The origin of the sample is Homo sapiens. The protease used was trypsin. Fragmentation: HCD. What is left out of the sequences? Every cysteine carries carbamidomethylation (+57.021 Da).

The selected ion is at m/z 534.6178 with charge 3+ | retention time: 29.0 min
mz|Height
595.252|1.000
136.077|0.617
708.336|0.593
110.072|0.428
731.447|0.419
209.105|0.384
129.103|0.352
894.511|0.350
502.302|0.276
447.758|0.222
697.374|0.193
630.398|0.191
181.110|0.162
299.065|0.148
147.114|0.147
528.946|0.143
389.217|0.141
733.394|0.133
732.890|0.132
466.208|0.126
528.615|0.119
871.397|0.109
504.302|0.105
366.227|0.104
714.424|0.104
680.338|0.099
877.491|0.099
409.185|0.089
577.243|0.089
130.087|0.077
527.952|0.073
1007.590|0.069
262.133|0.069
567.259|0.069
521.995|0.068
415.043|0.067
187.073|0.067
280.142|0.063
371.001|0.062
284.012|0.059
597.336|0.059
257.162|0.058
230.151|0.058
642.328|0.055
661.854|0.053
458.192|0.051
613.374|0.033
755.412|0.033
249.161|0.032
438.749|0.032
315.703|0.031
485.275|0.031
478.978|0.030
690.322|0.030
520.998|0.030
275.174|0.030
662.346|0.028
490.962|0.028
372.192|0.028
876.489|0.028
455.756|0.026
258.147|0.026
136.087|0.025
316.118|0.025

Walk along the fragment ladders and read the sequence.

The precursor ion (m/z 534.6178, charge 3+) has a neutral mass of 1600.832 Da.

y ions read from the C-terminal end; the starting point is water plus a proton (19.018):
y1 147.114: +128.096 = K
y2 275.174: +128.060 = Q
y3 389.217: +114.043 = N
y4 502.302: +113.085 = L/I
y5 630.398: +128.096 = K
y6 731.447: +101.049 = T
y7 894.511: +163.064 = Y
y8 1007.590: +113.079 = L/I
Delta mass, final y ion to intact peptide (MH+): 594.25 = an unresolved gap

We read the b series from the N-terminus, starting from a proton (1.007):
b2 209.105: +208.098 = a mass that would fit A + H
b3 280.142: +71.037 = A
b4 409.185: +129.043 = E
b5 466.208: +57.023 = G
b6 595.252: +129.044 = E
b7 708.336: +113.084 = L/I
b8 871.397: +163.061 = Y

Putting the steps together: <208.098>AEGELYTKLNQK. This is not a full sequence. L is written for L/I.

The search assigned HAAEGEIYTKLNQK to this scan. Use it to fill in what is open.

- HA: calculated 208.096, observed 208.098
Peptide mass: 1600.821 Da (calculated).

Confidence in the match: firm
What each peak is:
immonium H 110.07
y1-H2O+ 129.10
y1-NH3+ 130.09
immonium Y 136.08
y1+ 147.11
a2+ 181.11
internal EG 187.07
b2+ 209.11
internal TK 230.15
y2-H2O+ 257.16
y2-NH3+ 258.15
b3-H2O+ 262.13
y2+ 275.17
b3+ 280.14
y5++ 315.70
internal EGE 316.12
y6++ 366.23
y3-NH3+ 372.19
y3+ 389.22
b4+ 409.19
y7-H2O++ 438.75
y7++ 447.76
b5+ 466.21
y4-NH3+ 485.28
y4+ 502.30
y8++ 504.30
p-H2O+++ 528.62
p-NH3+++ 528.95
a6+ 567.26
b6-H2O+ 577.24
b6+ 595.25
y10++ 597.34
y5-NH3+ 613.37
y5+ 630.40
y11++ 661.85
a7+ 680.34
b7-H2O+ 690.32
y12++ 697.37
b7+ 708.34
y6-NH3+ 714.42
y6+ 731.45
y13++ 732.89
y13++ isotope 733.39
b8+ 871.40
y7-NH3+ 877.49
y7+ 894.51
y8+ 1007.59